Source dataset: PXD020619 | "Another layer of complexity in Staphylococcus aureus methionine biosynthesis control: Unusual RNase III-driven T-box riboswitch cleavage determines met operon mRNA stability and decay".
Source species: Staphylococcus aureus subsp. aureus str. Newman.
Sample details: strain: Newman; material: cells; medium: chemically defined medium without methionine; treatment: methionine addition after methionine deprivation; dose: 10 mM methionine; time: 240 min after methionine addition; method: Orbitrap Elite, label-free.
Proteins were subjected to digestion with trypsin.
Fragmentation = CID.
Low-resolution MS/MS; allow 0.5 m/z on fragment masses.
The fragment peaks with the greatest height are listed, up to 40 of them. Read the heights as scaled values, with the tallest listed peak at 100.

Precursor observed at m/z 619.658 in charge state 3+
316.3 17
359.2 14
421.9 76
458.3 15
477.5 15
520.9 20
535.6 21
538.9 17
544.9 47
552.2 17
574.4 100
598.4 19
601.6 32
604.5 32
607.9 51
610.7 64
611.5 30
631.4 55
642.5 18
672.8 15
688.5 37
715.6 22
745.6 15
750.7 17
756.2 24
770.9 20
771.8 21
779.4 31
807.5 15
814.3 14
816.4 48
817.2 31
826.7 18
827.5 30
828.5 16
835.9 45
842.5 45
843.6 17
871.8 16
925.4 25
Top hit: ADILK(+57.02)LDVDENPSTAAK (0.40) / (+57.02)-ADILKLDVDENPSTAAK (0.25)
Localization is not certain.
Peak annotations for the first candidate: 477.5: y5; 520.9: b9 2+; 574.4: y6; 598.4: b5; 642.5: b11 2+; 688.5: y7; 779.4: y14 2+; 835.9: y15 2+; 925.4: b8